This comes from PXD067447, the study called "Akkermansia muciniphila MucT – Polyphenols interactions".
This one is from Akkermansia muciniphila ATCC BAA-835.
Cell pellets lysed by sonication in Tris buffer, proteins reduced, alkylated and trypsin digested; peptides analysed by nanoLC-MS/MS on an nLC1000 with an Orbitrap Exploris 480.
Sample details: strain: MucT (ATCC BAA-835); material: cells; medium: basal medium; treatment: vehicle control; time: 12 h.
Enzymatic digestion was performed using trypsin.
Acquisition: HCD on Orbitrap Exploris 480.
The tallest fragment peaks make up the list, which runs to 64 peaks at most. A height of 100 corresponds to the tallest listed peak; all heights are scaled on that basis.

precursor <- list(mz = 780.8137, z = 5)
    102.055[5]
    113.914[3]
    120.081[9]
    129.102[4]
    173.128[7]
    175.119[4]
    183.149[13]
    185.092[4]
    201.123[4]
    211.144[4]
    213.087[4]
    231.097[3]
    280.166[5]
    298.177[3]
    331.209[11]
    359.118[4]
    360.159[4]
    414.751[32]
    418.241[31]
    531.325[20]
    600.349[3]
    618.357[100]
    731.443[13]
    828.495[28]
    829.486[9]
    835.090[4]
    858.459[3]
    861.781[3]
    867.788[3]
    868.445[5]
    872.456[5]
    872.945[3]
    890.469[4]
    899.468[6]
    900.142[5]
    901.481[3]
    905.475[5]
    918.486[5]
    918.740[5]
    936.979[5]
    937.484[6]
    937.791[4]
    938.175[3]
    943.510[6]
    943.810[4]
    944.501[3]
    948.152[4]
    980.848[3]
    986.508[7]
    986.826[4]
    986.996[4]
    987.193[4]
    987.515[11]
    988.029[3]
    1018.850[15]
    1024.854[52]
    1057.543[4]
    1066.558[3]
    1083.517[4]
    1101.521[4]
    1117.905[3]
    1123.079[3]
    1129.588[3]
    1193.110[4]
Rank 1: ETFFYKDGIVEFVRQLGTNKEVINEDPISISGVR
How sure: 90%
Precursor mass error: +5.5 ppm; Matched intensity: 70%; Bond coverage: 13 of 33; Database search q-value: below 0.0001; From protein: DNA gyrase subunit B (gyrB, B2URM5); Species: Akkermansia muciniphila; Observed mass: 3899.032 Da; Stretches of unproven order: E1-T2, F3-I9, V10-N19, K20-V22, N24-E25, G32-V33
Assigned peaks: 102.055 a1 | 120.081 immonium F | 173.128 IS-CO internal | 175.119 y1 | 183.149 PI-CO internal | 201.123 IS internal | 211.144 PI internal | 213.087 b2-H2O | 231.097 b2 | 280.166 PIS-H2O internal | 298.177 PIS internal | 331.209 y3 | 359.118 NED internal | 360.159 b3-H2O | 414.751 y8 2+ | 418.241 y4 | 531.325 y5 | 600.349 y6-H2O | 618.357 y6 | 731.443 y7 | 828.495 y8 | 867.788 b22 3+ | 905.475 b23 3+ | 986.508 b25 3+ | 1024.854 b26 3+ | 1057.543 b18-NH3 2+ | 1083.517 b9-H2O | 1101.521 b9 | 1123.079 b19 2+